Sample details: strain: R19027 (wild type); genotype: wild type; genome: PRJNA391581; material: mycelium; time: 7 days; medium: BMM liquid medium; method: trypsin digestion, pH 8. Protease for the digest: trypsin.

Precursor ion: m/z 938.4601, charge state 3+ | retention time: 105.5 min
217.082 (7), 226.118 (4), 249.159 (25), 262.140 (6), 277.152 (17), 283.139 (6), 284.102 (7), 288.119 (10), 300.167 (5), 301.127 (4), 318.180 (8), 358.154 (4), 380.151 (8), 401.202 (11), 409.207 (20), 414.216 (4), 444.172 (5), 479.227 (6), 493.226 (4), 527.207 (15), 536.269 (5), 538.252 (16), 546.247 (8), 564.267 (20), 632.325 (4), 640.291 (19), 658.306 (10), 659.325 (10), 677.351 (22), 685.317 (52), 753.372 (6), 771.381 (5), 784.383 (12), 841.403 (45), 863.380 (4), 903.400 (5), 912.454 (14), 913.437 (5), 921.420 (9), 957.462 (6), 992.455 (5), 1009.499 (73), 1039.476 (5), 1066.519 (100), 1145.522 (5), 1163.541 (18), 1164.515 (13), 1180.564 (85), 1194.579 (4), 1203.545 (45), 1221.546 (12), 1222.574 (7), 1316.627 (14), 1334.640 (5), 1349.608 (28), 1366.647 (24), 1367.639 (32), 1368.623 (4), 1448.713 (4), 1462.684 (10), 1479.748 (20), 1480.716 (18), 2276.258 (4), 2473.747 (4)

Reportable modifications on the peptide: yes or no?
Yes, list deamidation on N7.

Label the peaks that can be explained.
[(1066.519, "y10"), (1180.564, "y11"), (1009.499, "y9"), (685.317, "y5"), (1203.545, "b11-H2O"), (841.403, "y7"), (1367.639, "y12+i"), (1349.608, "y12-NH3"), (249.159, "a2"), (1366.647, "y12"), (677.351, "b6"), (564.267, "b5"), (409.207, "y3"), (1163.541, "y11-NH3"), (277.152, "b2"), (538.252, "y4"), (912.454, "y8"), (1316.627, "b12-H2O"), (1221.546, "b11"), (784.383, "y6"), (401.202, "TDAI internal"), (1462.684, "y13-NH3"), (288.119, "TDA internal"), (921.420, "b8"), (546.247, "b5-H2O"), (217.082, "TD internal"), (283.139, "GPAG internal"), (262.140, "y2"), (444.172, "N(deam)EAQ internal"), (903.400, "b8-H2O"), (536.269, "a5"), (992.455, "b9"), (1334.640, "b12"), (301.127, "WN internal"), (226.118, "GPA internal"), (414.216, "LWN internal"), (493.226, "b4")]

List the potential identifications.
LYTDAIN(deam)EAQTILWNGPAGVFEFDK
Match probability: 0.95